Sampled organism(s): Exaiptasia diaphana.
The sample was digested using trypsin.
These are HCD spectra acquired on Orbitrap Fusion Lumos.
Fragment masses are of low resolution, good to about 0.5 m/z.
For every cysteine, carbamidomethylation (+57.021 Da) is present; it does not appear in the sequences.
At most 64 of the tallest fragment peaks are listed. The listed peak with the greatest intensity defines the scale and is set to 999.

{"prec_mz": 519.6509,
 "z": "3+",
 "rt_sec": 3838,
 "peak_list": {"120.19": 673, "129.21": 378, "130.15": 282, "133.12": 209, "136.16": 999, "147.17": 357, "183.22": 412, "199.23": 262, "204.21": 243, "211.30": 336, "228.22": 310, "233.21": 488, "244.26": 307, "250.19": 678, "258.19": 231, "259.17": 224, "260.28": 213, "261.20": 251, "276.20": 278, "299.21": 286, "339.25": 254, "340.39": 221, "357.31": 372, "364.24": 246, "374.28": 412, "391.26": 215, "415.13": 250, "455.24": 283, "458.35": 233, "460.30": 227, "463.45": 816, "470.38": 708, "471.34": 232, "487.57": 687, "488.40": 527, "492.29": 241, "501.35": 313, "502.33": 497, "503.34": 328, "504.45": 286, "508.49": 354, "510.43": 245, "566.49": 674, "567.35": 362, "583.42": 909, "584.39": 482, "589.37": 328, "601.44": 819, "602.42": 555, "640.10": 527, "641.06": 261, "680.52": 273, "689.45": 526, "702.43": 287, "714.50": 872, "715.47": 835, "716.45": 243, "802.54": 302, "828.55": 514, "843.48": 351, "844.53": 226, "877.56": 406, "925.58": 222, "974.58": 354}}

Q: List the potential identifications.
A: DKLILPYLNLNIK (confident, 99%)

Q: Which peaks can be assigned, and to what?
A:
136.16	immonium Y
583.42	b(5) or y(5)-18
714.50	y(6)
601.44	y(5)
470.38	b(4)
374.28	y(3)
877.56	y(7)
357.31	b(3)
147.17	y(1)
974.58	y(8)
843.48	b(7)
244.26	b(2) or y(4)(2+)
680.52	b(6)
339.25	b(3)-18
471.34	b(4) isotope
844.53	b(7) isotope
260.28	y(2)